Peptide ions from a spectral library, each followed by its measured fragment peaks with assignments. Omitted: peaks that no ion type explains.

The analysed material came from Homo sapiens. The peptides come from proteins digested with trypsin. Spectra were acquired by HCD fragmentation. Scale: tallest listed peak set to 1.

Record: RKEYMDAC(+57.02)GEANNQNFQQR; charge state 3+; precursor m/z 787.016
102.056   0.13 imm(E)
120.081   0.16 imm(F)
133.043   0.61 imm(C(cam))
136.076   0.16 imm(Y)
175.119   0.62 y(1)
232.075   0.14 int. AC(+57.02)
247.075   0.14 int. MD
286.152   0.22 y(2)-NH3
303.178   0.52 y(2)
347.102   0.18 int. DAC(+57.02)
431.237   0.52 y(3)
447.708   0.12 b(7)^2+
578.304   0.66 y(4)
692.350   0.99 y(5)
803.375   0.16 y(6)-NH3
820.408   0.46 y(6)
823.374   1.00 b(6)
894.412   0.26 b(7)
934.442   0.66 y(7)
1031.458   0.16 y(8)-NH3
1048.491   0.66 y(8)
1054.432   0.16 b(8)
1111.446   0.18 b(9)
1119.528   0.22 y(9)
ID confidence: 99%

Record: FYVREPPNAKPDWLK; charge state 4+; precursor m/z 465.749
120.081   1.00 imm(F)
129.102   0.41 y(1)-H2O
130.086   0.11 y(1)-NH3
136.075   0.29 imm(Y)
147.112   0.13 y(1)
159.091   0.10 imm(W)
200.138   0.03 int. AK
212.102   0.03 int. PN
213.086   0.09 int. PD
260.196   0.04 y(2)
272.175   0.03 int. WL-CO
283.143   0.16 a(2)
300.169   0.02 int. WL
302.112   0.02 int. DW
311.137   0.03 b(2)
329.680   0.02 y(5)^2+
385.218   0.05 y(6)-NH3^2+
399.165   0.20 int. PDW
419.239   0.03 int. YVR
446.274   0.09 y(3)
482.271   0.05 int. VREP
508.285   0.02 int. PPNAK
512.248   0.05 int. PDWL
517.287   0.04 y(13)^3+
527.259   0.02 int. KPDW
534.793   0.02 y(9)^2+
548.280   0.08 int. YVRE
561.301   0.03 y(4)
566.308   0.02 b(4)
571.640   0.05 y(14)^3+
583.320   0.02 y(10)^2+
640.342   0.03 y(5)-H2O
658.353   0.32 y(5)
667.354   0.03 a(5)
695.349   0.05 b(5)
764.402   0.06 a(6)
786.445   0.03 y(6)
792.401   0.02 b(6)
857.484   0.02 y(7)
ID confidence: 99%

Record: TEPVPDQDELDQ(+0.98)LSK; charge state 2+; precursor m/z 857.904
129.102   0.02 y(1)-H2O
147.112   0.03 y(1)
169.134   0.51 int. PV-CO
197.128   0.27 int. PV
203.103   0.18 a(2)
213.087   0.07 b(2)-H2O
216.134   0.03 y(2)-H2O
231.097   0.35 b(2)
234.145   0.07 y(2)
328.150   0.20 b(3)
341.145   0.07 int. PDQ
347.228   0.04 y(3)
358.161   0.02 int. DEL
399.227   0.02 a(4)
409.208   0.03 b(4)-H2O
427.217   0.04 b(4)
456.172   0.10 int. PDQD
458.260   0.02 y(4)-H2O
476.271   0.06 y(4)
585.215   0.07 int. PDQDE
591.299   0.05 y(5)
635.792   0.06 y(11)-H2O^2+
636.285   0.03 y(11)-NH3^2+
644.798   0.48 y(11)^2+
652.292   0.02 int. PVPDQD
698.301   0.06 int. PDQDEL
704.383   0.09 y(6)
833.423   0.06 y(7)
948.452   0.08 y(8)
1058.496   0.02 y(9)-H2O
1059.485   0.03 y(9)-NH3
1076.511   0.12 y(9)
1191.537   0.16 y(10)
1270.583   0.05 y(11)-H2O
1288.589   1.00 y(11)
1387.661   0.04 y(12)
1484.709   0.08 y(13)
ID confidence: 99%